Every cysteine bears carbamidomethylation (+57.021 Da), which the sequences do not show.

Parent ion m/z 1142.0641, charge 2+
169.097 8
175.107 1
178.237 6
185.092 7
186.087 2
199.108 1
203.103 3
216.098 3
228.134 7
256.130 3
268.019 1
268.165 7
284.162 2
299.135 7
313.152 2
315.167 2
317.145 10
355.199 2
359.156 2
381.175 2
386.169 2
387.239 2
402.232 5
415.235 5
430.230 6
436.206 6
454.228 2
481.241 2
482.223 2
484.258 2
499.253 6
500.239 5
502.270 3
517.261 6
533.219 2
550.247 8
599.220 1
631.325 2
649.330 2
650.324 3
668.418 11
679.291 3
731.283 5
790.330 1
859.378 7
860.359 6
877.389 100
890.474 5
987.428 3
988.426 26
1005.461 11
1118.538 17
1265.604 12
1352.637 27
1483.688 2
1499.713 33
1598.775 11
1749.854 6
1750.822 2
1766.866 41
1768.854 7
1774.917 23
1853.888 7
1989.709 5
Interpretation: TTNLSPAVFSFLQPTENSSDK
Probability: 99%
Molecular formula: C100H155N25O36
Bond coverage: 14 of 20
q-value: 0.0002
Protein: Protein ELYS isoform X1 (LOC113497343, A0A7E5VWF4)
Location: 14-34
Neutral mass: 2282.114 Da
Ions assigned: 877.389 (y8); 1766.866 (y16); 1499.713 (y13); 1352.637 (y12); 988.426 (y9-NH3); 1118.538 (y10); 1265.604 (y11); 1005.461 (y9); 1598.775 (y14); 317.145 (b3); 169.097 (internal-PA); 550.247 (y5); 859.378 (y8-H2O); 299.135 (b3-H2O); 268.165 (internal-PAV); 185.092 (b2-H2O); 228.134 (internal-NL); 1853.888 (y17); 430.230 (b4); 1749.854 (y16-NH3); 436.206 (y4); 860.359 (y8-NH3); 499.253 (b5-H2O); 517.261 (b5); 415.235 (internal-PAVF); 500.239 (b5-NH3); 402.232 (a4); 256.130 (internal-SPA); 679.291 (y6); 987.428 (y9-H2O); 216.098 (internal-TN); 203.103 (b2); 502.270 (internal-PAVFS); 315.167 (internal-NLS); 355.199 (internal-SPAV); 533.219 (y5-NH3); 175.107 (a2); 199.108 (internal-PT)

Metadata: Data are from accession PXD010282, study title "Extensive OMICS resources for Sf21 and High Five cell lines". Species in the dataset: Spodoptera frugiperda and Trichoplusia ni. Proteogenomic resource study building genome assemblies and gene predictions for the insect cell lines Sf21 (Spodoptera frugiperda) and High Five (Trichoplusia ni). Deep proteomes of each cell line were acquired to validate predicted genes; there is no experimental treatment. Recorded for this sample: strain: High Five; material: cells; extract: tryptic peptides, high pH reversed-phase prefractionated; method: MaxQuant Andromeda peak list, HCD FTMS. Proteins were proteolysed with trypsin. Fragment m/z values are singly charged equivalents where a charge could be assigned, and as recorded otherwise.